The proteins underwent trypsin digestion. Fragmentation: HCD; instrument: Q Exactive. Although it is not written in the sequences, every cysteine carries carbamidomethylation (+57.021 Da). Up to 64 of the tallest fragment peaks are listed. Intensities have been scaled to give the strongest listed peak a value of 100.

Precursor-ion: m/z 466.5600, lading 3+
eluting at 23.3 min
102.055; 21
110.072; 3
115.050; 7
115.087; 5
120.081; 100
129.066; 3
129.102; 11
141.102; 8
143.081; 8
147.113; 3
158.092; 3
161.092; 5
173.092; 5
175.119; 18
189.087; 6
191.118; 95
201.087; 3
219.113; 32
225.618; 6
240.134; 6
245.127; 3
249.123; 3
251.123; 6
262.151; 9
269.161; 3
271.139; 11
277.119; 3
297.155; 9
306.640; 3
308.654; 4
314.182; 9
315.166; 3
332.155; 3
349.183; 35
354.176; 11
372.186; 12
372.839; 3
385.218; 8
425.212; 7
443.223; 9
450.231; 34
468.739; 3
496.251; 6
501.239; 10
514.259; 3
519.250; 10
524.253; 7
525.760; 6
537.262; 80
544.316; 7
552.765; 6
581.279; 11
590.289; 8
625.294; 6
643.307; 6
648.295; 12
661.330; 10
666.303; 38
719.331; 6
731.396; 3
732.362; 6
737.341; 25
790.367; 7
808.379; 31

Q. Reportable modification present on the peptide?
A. Yes, list a diglycine remnant of ubiquitin on K4.

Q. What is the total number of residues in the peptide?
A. Peptide length = 12 residues.

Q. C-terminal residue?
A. Arginine, symbol R.

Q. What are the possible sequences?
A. AFEK[+114.0429]AAESTSSR
Match probability: 0.99

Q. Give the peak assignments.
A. immonium F at 120.081, a2 at 191.118, y5 at 537.262, y6 at 666.303, y3 at 349.183, y4 at 450.231, b2 at 219.113, y8 at 808.379, y7 at 737.341, immonium E at 102.055, y1 at 175.119, y6-H2O at 648.295, internal EK[+114.0429] at 372.186, internal EK[+114.0429]-H2O at 354.176, y10-H2O^2 at 581.279, y5-H2O at 519.250, b5 at 661.330, internal EK[+114.0429]A at 443.223, y2 at 262.151, internal K[+114.0429]A at 314.182, internal AA at 143.081, internal K[+114.0429]AA at 385.218, b4 at 590.289, internal EK[+114.0429]A-H2O at 425.212, y8-H2O at 790.367, internal ST at 189.087, b6 at 732.362, y4^2 at 225.618, y9^2 at 525.760, y7-H2O at 719.331, internal ST-CO at 161.092, internal AE-CO at 173.092, internal AA-CO at 115.087, internal EK[+114.0429]AA at 514.259, internal FE at 277.119, internal FE-CO at 249.123, y3-NH3 at 332.155, y1-NH3 at 158.092, y2-NH3 at 245.127, internal AE at 201.087

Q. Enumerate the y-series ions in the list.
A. y1, y2, y3, y4, y5, y6, y7, y8 and y9.

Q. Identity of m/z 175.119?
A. The peak at m/z 175.119 is the ion y1, which here means the last residue (R), charge 1+.